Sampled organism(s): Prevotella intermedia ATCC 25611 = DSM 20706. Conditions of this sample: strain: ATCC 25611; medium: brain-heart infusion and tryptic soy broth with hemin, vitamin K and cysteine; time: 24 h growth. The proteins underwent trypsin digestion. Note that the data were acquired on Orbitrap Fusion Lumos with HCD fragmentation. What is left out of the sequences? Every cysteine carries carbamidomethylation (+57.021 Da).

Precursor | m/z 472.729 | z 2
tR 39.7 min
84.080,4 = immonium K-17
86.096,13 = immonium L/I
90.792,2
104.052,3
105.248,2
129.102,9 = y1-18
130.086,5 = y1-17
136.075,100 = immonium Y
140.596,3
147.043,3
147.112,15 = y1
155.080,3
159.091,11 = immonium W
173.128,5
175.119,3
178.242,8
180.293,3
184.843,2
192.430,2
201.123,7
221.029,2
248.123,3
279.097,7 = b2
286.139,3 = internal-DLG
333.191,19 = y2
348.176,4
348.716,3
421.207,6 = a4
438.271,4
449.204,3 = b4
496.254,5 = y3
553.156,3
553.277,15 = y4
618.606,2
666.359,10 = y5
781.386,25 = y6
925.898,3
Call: YDLGYWK
Reliability: 0.99
Not ruled out: nothing close
Modified residues: none | Calculated mass: 943.4440 Da | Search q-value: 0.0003 | Observed mass: 943.443 Da | Order not shown by the fragments: none